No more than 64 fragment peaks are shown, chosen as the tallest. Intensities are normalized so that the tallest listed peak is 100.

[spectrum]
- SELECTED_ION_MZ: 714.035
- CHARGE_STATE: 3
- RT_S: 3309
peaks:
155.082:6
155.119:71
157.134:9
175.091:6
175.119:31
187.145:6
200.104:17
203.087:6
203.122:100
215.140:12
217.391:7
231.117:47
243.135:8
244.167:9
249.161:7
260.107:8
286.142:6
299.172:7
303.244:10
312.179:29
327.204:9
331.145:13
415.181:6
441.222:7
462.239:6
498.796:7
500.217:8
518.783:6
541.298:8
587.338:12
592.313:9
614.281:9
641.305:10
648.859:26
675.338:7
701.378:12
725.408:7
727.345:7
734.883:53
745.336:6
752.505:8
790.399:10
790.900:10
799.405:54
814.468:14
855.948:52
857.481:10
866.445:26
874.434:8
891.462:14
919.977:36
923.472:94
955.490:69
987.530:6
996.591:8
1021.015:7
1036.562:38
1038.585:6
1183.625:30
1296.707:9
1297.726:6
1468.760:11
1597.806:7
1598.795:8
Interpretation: VMAGALEGDIFIGPKAEEHR
Match confidence: moderate, 70%
Runners-up: VMAGALEGDLFIGPKAEEHR (very low, 30%)
These differ only by I and L, which have the same mass.
Neutral mass: 2139.083 Da
Fragment annotation (first sequence):
203.122,a2
923.472,y8
955.490,y18++
799.405,y14++
734.883,y13++
855.948,y15++
231.117,b2
1036.562,y9
919.977,y17++
175.119,y1
1183.625,y10
312.179,y2
866.445,y7
648.859,y11++
200.104,internal AGA
891.462,y16++
331.145,internal MAGA
215.140,internal LE-CO
1468.760,y13
641.305,y5
790.900,y14-H2O++ isotope
790.399,y14-H2O++
1296.707,y11
592.313,y10++
243.135,internal LE
260.107,internal MAG
1021.015,y19++
441.222,y3
1597.806,y14
415.181,internal LEGD
518.783,y9++
175.091,internal MA-CO
203.087,internal MA
155.082,internal GP
462.239,y8++
286.142,internal GDI

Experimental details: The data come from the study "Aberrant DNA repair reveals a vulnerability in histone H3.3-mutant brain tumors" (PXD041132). The sample was prepared from Homo sapiens. The sample: strain: U2OS; material: cells (histone gel bands from total extract). The digesting enzyme was trypsin. Setup: Q Exactive HF, HCD.